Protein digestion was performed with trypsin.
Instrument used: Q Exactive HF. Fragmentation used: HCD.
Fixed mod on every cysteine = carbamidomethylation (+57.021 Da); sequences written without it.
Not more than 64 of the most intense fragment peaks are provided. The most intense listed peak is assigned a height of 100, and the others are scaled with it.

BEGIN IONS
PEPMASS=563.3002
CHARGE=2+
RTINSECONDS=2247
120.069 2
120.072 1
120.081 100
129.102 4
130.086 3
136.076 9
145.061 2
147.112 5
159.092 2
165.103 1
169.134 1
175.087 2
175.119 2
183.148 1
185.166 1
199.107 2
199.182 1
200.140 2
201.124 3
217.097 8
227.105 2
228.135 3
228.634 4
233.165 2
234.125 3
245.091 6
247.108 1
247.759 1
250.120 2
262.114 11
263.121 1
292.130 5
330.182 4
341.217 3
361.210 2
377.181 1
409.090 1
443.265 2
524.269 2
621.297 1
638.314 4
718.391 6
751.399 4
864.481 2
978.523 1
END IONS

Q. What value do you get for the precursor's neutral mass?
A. Neutral mass = 2 × (m/z − 1.00728) = 1124.586 Da.

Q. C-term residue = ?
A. K (lysine).

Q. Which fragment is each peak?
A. y1 = 147.112 | y3 = 361.210 | y4 = 524.269 | y5 = 638.314 | y6 = 751.399 | y7 = 864.481 | y8 = 978.523 | b2 = 262.114 | y1-H2O = 129.102 | y1-NH3 = 130.086 | b2-NH3 = 245.091 | a2 = 234.125 | int(NL-CO) = 200.140 | int(NL) = 228.135 | int(NLL) = 341.217 | int(NYV) = 377.181 | immonium F = 120.081 | immonium Y = 136.076

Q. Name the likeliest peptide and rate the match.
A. FNLLNYVDK (0.99)

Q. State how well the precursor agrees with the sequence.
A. The error is -0.7 ppm relative to the theoretical m/z of 563.3006.